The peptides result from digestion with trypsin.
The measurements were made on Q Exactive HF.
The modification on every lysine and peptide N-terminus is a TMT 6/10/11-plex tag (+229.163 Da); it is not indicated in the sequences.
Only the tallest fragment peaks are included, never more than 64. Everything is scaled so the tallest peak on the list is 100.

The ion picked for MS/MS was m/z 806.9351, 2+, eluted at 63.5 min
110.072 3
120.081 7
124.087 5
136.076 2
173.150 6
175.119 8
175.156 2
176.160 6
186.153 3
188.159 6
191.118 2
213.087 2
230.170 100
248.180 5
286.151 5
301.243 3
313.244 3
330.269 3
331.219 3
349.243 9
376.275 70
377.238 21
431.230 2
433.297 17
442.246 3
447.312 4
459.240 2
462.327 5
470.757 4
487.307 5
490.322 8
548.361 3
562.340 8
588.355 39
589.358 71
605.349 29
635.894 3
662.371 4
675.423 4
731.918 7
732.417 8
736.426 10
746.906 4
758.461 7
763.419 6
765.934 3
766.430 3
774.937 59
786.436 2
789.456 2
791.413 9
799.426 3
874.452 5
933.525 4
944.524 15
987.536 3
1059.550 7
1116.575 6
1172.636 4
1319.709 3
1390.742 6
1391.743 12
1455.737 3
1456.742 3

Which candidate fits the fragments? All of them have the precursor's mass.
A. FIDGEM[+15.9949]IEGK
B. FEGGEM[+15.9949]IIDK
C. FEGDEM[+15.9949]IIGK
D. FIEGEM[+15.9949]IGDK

A. Matching b and y ions: 9 for A, 2 for B, 3 for C and 3 for D.

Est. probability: 0.99
Fragment assignments: y1 376.275 | y2 433.297 | y3 562.340 | y4 675.423 | b1 377.238 | b2 490.322 | b3 605.349 | b4 662.371 | b5 791.413 | y5-64 758.461 | y7-64 944.524 | y8-64 1059.550 | y9-64 1172.636 | b6-64 874.452 | b7-64 987.536 | b8-64 1116.575 | a1 349.243 | a2 462.327 | a5 763.419 | p-64^2+ 774.937 | imm. F 120.081 | whole tag 230.170